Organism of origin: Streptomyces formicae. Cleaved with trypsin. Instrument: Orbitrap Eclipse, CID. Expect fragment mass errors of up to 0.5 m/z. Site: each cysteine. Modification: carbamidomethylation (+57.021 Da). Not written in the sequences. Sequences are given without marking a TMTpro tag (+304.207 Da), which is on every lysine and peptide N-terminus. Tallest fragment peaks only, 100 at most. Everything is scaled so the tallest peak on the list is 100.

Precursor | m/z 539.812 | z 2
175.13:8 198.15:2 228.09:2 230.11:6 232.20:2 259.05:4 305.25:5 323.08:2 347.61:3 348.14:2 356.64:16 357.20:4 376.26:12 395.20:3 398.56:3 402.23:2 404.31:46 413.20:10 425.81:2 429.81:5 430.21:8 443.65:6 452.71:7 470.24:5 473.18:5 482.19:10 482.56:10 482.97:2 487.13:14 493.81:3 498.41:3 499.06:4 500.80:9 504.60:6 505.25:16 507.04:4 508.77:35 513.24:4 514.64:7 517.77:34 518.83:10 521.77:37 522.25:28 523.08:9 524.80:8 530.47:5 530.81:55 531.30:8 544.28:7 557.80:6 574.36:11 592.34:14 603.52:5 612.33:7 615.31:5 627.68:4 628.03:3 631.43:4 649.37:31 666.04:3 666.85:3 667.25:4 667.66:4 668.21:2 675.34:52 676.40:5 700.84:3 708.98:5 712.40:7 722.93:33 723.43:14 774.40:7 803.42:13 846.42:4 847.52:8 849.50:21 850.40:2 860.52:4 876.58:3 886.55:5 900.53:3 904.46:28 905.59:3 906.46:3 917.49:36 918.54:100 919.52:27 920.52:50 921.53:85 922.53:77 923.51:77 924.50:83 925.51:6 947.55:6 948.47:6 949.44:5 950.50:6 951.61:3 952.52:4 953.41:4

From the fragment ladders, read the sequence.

The precursor ion at m/z 539.812 carries charge 2+, so its neutral mass is 1077.609 Da.

We read the y series from the C-terminus, starting from water plus a proton (19.018):
y1 175.13: +156.11 = R
y? 430.21: +255.08 = a gap that may be R + V (this step gives no order)
y? 487.13: +56.92 = G
y? 675.34: +188.21 = a gap that may be G + M, or S + T (this step gives no order)
From: last y ion; to: whole peptide (MH+); difference: 403.28 = V with the terminal +304.21

b series, read from the N-terminus, beginning at a proton (1.007):
b1 404.31: +403.30 = V with the terminal +304.21
b2 505.25: +100.94 = T
b3 592.34: +87.09 = S
b4 649.37: +57.03 = G
b6 803.42: +154.05 = a gap that may be G + P (this step gives no order)
b7 904.46: +101.04 = T
Remainder from the last b ion to MH+ minus water: 156.15 = R

Result: VTSG{154.05}TR, incomplete where a mass is shown.

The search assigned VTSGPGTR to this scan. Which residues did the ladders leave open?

154.05: PG, 154.074 by calculation
The whole peptide comes to 1077.610 Da, against 1077.609 measured.

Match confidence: almost certain
Annotation:
| m/z | ion |
|---|---|
| 175.13 | y(1) |
| 376.26 | a(1) |
| 404.31 | b(1) |
| 413.20 | y(4)-NH3 |
| 430.21 | y(4) |
| 470.24 | y(5)-NH3 |
| 487.13 | y(5) |
| 505.25 | b(2) |
| 530.81 | p-H2O^2 |
| 574.36 | b(3)-H2O or y(6) |
| 592.34 | b(3) |
| 631.43 | b(4)-H2O |
| 649.37 | b(4) |
| 675.34 | y(7) |
| 676.40 | y(7) isotope |
| 803.42 | b(6) |
| 886.55 | b(7)-H2O |
| 904.46 | b(7) |
| 905.59 | b(7) isotope |